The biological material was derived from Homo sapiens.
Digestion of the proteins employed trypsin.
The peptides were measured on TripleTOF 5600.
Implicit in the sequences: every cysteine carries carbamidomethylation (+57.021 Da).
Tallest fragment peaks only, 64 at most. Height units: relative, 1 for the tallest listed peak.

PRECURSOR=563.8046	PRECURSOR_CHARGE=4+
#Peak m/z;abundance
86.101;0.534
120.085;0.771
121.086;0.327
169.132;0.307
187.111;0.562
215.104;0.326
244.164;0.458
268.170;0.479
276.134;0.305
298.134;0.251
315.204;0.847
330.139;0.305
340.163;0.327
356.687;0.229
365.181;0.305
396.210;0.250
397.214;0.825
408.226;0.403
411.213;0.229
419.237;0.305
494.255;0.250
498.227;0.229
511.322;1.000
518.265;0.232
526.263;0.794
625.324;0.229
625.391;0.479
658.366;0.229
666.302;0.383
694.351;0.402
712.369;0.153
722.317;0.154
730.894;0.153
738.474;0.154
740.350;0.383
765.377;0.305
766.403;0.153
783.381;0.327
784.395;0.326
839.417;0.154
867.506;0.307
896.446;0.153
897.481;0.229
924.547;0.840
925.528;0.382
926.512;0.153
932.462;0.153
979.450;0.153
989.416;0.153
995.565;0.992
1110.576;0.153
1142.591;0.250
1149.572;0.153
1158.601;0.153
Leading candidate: DVPVAEEVSALFAGELNPVAPK 90%
Mods: none | Chemical formula: C102H162N24O33 | Bonds covered: 9 of 21 | Order not shown by the fragments: D1-V2, P3-E7, S9-L11, A13-G14, E15-N17, P18-V19, P21-K22
Assignments: 187.111 = a2; 215.104 = b2; 244.164 = y2; 276.134 = int FAG; 315.204 = y3; 511.322 = y5; 625.324 = int PVAEEV; 740.350 = b7; 839.417 = b8; 867.506 = y8; 995.565 = y10; 1110.576 = b11